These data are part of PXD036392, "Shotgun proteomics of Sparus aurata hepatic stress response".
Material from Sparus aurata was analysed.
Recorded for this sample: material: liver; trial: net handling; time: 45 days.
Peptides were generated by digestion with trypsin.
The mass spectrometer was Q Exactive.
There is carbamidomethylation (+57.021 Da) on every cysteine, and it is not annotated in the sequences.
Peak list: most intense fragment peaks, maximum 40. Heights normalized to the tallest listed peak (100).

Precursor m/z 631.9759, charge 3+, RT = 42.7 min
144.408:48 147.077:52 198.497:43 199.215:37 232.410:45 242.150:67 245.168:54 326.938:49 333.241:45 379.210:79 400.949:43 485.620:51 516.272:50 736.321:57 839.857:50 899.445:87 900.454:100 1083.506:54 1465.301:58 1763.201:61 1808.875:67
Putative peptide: QLGCGHAISAPTNAHFGR, 60% / something unlisted, 40%
Matched peaks:
144.408 48 ?
147.077 52 ?
198.497 43 ?
199.215 37 ?
232.410 45 ?
242.150 67 b2
245.168 54 ?
326.938 49 ?
333.241 45 ?
379.210 79 y3
400.949 43 ?
485.620 51 ?
516.272 50 y4
736.321 57 ?
839.857 50 ?
899.445 87 y8
900.454 100 y8 13C
1083.506 54 ?
1465.301 58 ?
1763.201 61 ?
1808.875 67 ?